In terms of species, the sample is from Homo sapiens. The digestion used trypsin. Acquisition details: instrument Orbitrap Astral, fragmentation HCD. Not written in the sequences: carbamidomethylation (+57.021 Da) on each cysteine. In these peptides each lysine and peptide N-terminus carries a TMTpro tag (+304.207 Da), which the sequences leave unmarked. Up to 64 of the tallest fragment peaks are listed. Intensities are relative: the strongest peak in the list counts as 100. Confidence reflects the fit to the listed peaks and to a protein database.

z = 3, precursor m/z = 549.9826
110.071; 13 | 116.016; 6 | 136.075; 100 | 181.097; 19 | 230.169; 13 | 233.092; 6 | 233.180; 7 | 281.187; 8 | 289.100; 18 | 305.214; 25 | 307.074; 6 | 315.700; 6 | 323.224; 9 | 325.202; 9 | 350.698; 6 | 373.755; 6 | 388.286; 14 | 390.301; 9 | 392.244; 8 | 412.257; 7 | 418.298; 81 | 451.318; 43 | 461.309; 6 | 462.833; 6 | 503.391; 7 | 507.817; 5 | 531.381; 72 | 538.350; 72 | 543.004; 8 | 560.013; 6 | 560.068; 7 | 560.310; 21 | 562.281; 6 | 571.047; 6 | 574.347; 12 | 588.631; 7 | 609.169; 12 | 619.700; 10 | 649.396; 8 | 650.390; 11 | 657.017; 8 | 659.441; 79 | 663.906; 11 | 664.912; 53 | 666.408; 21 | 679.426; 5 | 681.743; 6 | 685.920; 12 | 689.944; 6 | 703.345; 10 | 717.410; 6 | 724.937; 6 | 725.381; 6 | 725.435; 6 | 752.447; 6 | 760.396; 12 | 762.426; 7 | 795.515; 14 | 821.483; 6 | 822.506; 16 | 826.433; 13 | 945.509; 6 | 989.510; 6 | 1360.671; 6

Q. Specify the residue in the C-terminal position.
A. Lysine, symbol K.

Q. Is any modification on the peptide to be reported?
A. No, none.

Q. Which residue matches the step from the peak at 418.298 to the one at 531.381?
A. Here the gap is 113.083, a match for leucine or isoleucine (L/I) with its residue mass of 113.084.

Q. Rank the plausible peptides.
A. LIQYCQSK
Confidence in the match: 99%

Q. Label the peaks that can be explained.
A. imm(Y) at 136.075, whole tag at 305.214, a1 at 390.301, b1 at 418.298, y1 at 451.318, a2 at 503.391, b2 at 531.381, y2 at 538.350, b3 at 659.441, y3 at 666.408, b4 at 822.506, y4 at 826.433, y5 at 989.510

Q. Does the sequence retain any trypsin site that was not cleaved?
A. No missed sites.